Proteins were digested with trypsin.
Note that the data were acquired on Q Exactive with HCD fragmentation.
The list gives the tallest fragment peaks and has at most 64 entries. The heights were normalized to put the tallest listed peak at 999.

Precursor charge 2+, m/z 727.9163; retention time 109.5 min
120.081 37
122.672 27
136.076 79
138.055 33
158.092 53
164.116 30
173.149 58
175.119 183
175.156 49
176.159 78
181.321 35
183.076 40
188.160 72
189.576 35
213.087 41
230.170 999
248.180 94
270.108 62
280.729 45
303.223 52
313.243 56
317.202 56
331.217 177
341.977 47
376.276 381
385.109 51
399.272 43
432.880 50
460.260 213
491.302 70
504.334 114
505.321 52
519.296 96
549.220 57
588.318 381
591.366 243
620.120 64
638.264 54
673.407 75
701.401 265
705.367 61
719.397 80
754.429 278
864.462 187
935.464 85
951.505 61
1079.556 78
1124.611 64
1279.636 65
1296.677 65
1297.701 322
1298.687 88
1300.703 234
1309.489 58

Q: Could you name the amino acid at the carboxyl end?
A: Lysine [K].

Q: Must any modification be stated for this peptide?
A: Yes: a TMT 6/10/11-plex tag on the N-terminus and a TMT 6/10/11-plex tag on K8.

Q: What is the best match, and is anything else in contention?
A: [TMT6plex]-TEQLYSQK[TMT6plex] - 0.99

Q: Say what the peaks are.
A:
imm. Y: 136.076
whole tag: 230.170
a1: 303.223
b1: 331.217
y1: 376.276
b2: 460.260
y2: 504.334
b3: 588.318
y3: 591.366
a4: 673.407
b4: 701.401
prec-NH3++: 719.397
y4: 754.429
b5: 864.462
b6: 951.505
b7: 1079.556
y7: 1124.611

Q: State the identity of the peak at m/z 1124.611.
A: The peak at m/z 1124.611 is assigned to y7, which represents the last 7 residues (EQLYSQK), charge 1+.

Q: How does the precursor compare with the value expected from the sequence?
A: The theoretical value, m/z 727.9164, yields a relative error of -0.1 ppm.

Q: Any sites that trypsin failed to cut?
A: No, none.